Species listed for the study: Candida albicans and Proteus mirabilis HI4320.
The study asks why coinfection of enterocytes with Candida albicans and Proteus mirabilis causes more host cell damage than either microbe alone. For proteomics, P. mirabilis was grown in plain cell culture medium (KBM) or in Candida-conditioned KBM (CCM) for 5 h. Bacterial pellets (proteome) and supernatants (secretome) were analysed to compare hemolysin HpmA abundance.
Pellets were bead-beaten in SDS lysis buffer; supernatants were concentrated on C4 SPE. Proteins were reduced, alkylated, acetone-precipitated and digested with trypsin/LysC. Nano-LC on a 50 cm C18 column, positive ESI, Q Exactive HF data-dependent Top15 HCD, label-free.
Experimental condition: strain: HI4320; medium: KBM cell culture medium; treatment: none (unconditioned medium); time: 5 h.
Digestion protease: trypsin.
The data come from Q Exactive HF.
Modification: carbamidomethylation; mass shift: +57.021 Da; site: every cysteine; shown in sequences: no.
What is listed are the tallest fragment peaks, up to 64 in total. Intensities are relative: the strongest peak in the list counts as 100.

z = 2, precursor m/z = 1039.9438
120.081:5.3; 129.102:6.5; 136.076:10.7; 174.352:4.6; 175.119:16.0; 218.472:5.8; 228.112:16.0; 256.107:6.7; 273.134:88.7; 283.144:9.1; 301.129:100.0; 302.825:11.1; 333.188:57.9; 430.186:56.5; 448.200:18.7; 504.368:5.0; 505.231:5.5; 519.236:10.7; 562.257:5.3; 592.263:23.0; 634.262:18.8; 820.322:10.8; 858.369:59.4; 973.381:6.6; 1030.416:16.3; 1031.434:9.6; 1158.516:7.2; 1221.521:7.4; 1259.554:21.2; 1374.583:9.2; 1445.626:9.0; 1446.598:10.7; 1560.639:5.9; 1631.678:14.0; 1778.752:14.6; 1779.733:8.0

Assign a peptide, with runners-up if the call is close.
HYFADADTKGDHESGDASR (0.99)

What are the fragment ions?
175.119,y1
333.188,y3
505.231,y5
592.263,y6
858.369,y8
973.381,y9
1030.416,y10
1158.516,y11
1259.554,y12
1374.583,y13
1445.626,y14
1560.639,y15
1778.752,y17
301.129,b2
448.200,b3
519.236,b4
634.262,b5
820.322,b7
1221.521,b11
1631.678,b15
430.186,b3-H2O
273.134,a2
1031.434,parent-NH3(2+)
120.081,imm F
136.076,imm Y

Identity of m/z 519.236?
The annotation at m/z 519.236 is b4, which stands for the first 4 residues (HYFA), charge 1+.

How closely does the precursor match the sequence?
Theoretical m/z 1039.9436; mass error +0.2 ppm.

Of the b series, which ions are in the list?
b2, b3, b4, b5, b7, b11 and b15.